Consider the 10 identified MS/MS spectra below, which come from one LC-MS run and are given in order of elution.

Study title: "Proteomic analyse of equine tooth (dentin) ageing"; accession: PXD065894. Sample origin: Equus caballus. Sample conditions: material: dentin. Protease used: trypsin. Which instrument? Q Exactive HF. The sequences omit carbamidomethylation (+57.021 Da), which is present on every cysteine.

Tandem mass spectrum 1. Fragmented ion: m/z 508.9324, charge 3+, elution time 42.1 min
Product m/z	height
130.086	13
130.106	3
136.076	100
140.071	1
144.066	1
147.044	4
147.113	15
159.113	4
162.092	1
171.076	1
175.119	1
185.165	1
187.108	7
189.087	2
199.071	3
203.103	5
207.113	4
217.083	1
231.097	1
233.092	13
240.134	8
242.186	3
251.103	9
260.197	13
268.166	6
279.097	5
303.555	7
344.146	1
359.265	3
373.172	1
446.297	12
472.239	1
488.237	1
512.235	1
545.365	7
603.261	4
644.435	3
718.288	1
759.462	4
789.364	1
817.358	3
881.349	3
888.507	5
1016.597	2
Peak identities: 147.113 = y1; 260.197 = y2; 359.265 = y3; 446.297 = y4; 545.365 = y5; 644.435 = y6; 759.462 = y7; 888.507 = y8; 1016.597 = y9; 279.097 = b2; 881.349 = b7; 130.086 = y1-NH3; 242.186 = y2-H2O; 251.103 = a2; 159.113 = internal VS-CO; 187.108 = internal VS; 189.087 = internal DT-CO; 199.071 = internal DT-H2O; 203.103 = internal TE-CO; 217.083 = internal DT; 231.097 = internal TE; 344.146 = internal EDV; 373.172 = internal KED; 472.239 = internal KEDV; 488.237 = internal TEKE; 136.076 = Y immonium
Possible identities:
1. YDTEKEDVVSVLK, very high

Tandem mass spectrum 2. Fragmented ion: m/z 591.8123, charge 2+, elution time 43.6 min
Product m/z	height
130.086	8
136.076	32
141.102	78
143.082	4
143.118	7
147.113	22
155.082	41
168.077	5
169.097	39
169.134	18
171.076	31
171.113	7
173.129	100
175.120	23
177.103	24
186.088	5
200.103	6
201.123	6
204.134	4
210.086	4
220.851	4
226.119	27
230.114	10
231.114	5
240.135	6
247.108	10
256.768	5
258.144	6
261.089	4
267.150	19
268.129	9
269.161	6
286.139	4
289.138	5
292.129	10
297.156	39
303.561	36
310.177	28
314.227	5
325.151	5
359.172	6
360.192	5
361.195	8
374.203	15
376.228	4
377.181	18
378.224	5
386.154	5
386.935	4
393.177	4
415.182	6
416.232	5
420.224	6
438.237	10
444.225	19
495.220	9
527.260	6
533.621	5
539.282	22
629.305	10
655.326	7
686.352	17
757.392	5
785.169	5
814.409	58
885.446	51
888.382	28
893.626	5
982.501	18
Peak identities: 147.113 = y1; 310.177 = y2; 438.237 = y3; 539.282 = y4; 686.352 = y5; 757.392 = y6; 814.409 = y7; 885.446 = y8; 982.501 = y9; 201.123 = b2; 130.086 = y1-NH3; 420.224 = y3-H2O; 173.129 = a2; 200.103 = internal AGA; 226.119 = internal PAG; 297.156 = internal PAGA; 359.172 = internal FTQ-H2O; 377.181 = internal FTQ; 393.177 = internal TQY; 444.225 = internal PAGAF; 136.076 = Y immonium
Possible identities:
1. SIPAGAFTQYK, very high

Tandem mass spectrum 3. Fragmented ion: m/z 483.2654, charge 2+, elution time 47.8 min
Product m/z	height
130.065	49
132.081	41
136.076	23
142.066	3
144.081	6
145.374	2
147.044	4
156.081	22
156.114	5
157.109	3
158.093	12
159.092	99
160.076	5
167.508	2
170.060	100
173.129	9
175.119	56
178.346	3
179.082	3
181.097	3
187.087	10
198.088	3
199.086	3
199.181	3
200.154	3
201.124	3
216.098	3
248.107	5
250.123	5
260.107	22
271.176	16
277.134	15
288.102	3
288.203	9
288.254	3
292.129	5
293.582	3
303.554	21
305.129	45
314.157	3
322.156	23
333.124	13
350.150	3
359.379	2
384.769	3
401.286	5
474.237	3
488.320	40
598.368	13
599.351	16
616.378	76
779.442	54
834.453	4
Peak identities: 175.119 = y1; 288.203 = y2; 401.286 = y3; 488.320 = y4; 616.378 = y5; 779.442 = y6; 350.150 = b2; 157.109 = y1-H2O; 158.093 = y1-NH3; 271.176 = y2-NH3; 598.368 = y5-H2O; 599.351 = y5-NH3; 322.156 = a2; 173.129 = internal SL-CO; 198.088 = internal QS-H2O; 201.124 = internal SL; 216.098 = internal QS; 292.129 = internal YQ; 136.076 = Y immonium; 159.092 = W immonium
Possible identities:
1. WYQSLIR, very high

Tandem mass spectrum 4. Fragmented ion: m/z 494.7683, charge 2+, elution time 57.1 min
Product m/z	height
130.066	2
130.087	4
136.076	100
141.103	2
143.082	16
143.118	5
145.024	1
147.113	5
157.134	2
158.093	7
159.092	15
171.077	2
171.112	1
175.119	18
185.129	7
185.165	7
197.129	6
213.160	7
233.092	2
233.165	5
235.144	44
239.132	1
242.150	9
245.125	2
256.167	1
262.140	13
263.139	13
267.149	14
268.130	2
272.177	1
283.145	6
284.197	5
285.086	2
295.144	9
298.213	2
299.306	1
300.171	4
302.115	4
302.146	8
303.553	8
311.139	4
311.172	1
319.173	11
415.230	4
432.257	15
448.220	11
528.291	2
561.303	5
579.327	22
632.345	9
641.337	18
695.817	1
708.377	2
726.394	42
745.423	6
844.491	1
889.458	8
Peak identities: 175.119 = y1; 319.173 = y3; 432.257 = y4; 579.327 = y5; 726.394 = y6; 889.458 = y7; 263.139 = b2; 158.093 = y1-NH3; 302.146 = y3-NH3; 415.230 = y4-NH3; 708.377 = y6-H2O; 235.144 = a2; 143.118 = internal IG-CO; 171.112 = internal IG; 267.149 = internal FF-CO; 283.145 = internal YF-CO; 295.144 = internal FF; 311.139 = internal YF; 136.076 = Y immonium
Possible identities:
1. VYFFIGSR, very high
Probably mixed in: AAVLALWDK/2 at m/z 493.79, with 143.082 = b2; 147.113 = y1; 242.150 = b3; 262.140 = y2; 448.220 = y3; 561.303 = y4; 632.345 = y5; 745.423 = y6; 844.491 = y7

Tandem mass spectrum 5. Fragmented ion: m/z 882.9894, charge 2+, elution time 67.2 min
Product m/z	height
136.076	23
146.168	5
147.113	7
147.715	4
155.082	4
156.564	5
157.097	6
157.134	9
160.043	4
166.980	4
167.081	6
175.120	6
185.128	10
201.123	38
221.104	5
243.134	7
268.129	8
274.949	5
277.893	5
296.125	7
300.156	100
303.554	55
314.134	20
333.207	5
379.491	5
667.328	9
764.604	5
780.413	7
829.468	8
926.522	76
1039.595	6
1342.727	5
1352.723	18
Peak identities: 147.113 = y1; 829.468 = y7; 926.522 = y8; 1039.595 = y9; 1352.723 = y12; 185.128 = b2; 300.156 = b3; 157.134 = a2; 243.134 = internal EL; 296.125 = internal PSE-H2O; 314.134 = internal PSE; 667.328 = internal PPTLEE
Possible identities:
1. LADIPSELPPTLEELK, high

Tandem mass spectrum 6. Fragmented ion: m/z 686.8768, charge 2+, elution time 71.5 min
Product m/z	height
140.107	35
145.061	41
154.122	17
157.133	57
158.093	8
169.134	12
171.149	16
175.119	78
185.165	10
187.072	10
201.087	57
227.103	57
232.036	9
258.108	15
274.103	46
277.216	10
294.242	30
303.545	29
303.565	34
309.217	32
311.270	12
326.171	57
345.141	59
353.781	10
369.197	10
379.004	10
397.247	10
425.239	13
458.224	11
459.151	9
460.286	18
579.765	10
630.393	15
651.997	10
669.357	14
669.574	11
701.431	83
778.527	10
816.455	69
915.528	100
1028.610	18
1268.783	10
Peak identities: 175.119 = y1; 630.393 = y6; 701.431 = y7; 816.455 = y8; 915.528 = y9; 1028.610 = y10; 145.061 = b2; 274.103 = b3; 345.141 = b4; 458.224 = b5; 158.093 = y1-NH3; 187.072 = internal GE; 201.087 = internal EA; 258.108 = internal GEA
Possible identities:
1. SGEAIVDAALSALR, very high

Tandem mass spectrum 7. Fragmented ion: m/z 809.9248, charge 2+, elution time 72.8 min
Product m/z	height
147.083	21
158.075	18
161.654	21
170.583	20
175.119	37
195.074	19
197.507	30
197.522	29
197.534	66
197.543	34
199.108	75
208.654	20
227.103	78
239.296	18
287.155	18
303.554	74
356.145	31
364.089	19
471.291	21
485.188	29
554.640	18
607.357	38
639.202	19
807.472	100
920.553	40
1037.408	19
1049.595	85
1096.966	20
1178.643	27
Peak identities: 175.119 = y1; 607.357 = y5; 807.472 = y7; 920.553 = y8; 1049.595 = y9; 1178.643 = y10; 356.145 = internal PEE; 485.188 = internal PEEE
Possible identities:
1. VDPEEELSLTFALR, high

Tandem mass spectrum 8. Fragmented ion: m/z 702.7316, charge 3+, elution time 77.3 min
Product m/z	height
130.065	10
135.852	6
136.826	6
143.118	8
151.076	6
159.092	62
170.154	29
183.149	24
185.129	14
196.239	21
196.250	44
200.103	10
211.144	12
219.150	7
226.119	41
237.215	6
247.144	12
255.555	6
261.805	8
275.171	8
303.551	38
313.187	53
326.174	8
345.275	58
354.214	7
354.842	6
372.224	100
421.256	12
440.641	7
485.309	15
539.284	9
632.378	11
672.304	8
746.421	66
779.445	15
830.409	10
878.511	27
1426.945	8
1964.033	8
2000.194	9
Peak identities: 275.171 = y2; 372.224 = y3; 485.309 = y4; 632.378 = y5; 779.445 = y6; 878.511 = y7; 185.129 = b2; 313.187 = b3; 354.214 = y3-H2O
Possible identities:
1. IAQLPLTGSM(+15.99)SIVFFLPQK, high

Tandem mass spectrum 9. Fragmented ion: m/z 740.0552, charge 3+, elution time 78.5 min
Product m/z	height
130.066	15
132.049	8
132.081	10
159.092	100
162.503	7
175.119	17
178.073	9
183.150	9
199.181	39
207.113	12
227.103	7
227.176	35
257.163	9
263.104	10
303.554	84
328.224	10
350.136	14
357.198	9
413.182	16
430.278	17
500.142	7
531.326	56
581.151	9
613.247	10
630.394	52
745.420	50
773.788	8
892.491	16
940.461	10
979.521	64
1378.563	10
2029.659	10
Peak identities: 175.119 = y1; 430.278 = y4; 531.326 = y5; 630.394 = y6; 745.420 = y7; 892.491 = y8; 979.521 = y9; 227.176 = b2; 328.224 = b3; 940.461 = b9; 257.163 = y2-NH3; 199.181 = a2; 227.103 = internal PE; 263.104 = internal FD; 350.136 = internal SFD; 413.182 = internal PEW; 613.247 = internal PSDSPE; 159.092 = W immonium
Possible identities:
1. LLTPSDSPEWLSFDVTGVVR, very high

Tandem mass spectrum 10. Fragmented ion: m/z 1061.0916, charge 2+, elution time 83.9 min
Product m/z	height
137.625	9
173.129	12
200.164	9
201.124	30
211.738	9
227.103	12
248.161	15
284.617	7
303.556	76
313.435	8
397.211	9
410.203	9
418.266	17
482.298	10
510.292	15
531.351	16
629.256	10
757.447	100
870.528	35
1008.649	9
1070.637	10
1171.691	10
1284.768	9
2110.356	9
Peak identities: 248.161 = y2; 418.266 = y4; 531.351 = y5; 757.447 = y7; 870.528 = y8; 1070.637 = y10; 1171.691 = y11; 1284.768 = y12; 201.124 = b2; 173.129 = a2; 227.103 = internal PE; 397.211 = internal PELG; 510.292 = internal PELGI
Possible identities:
1. LSISGTYDLTSILPELGITK, high